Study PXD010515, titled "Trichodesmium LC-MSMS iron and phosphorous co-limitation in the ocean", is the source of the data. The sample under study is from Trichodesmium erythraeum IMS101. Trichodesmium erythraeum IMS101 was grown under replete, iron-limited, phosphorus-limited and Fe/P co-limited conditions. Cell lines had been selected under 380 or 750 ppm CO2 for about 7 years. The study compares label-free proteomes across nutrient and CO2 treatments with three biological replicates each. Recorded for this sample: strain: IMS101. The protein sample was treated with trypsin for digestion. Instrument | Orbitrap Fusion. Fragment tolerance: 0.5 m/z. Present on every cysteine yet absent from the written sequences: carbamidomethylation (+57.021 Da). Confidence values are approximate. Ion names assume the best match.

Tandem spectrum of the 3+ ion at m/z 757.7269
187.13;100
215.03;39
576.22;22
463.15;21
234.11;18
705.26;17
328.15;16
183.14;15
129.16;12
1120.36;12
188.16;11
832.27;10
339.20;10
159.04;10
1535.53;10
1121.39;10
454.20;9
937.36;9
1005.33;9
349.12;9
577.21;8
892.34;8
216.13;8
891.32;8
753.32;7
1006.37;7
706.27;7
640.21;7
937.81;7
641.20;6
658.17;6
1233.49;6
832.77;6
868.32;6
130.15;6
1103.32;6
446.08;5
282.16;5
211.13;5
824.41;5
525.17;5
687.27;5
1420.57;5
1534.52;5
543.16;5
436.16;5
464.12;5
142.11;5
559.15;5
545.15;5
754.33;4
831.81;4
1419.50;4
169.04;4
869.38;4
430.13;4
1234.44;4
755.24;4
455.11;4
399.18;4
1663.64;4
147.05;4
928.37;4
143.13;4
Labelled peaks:
129.16 y1-H2O
147.05 y1
159.04 immonium W
187.13 a2
215.03 b2
234.11 y2
328.15 b3
349.12 y3
399.18 b4
463.15 y4
464.12 y4 13C
559.15 y5-NH3
576.22 y5
577.21 y5 13C
687.27 y6-H2O
705.26 y6
706.27 y6 13C
824.41 a8
832.27 y13(2+)
891.32 y7
937.36 y15(2+)
1005.33 y8
1120.36 y9
1121.39 y9 13C
1233.49 y10
1234.44 y10 13C
1419.50 y11
1534.52 y12
Candidate sequences:
1. TILAPIKDWLDNWEINDSK [99%]
Matched intensity: 63%
Backbone bonds with an ion: 16 of 18
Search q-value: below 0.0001
Order not shown by the fragments: T1-I2, P5-I6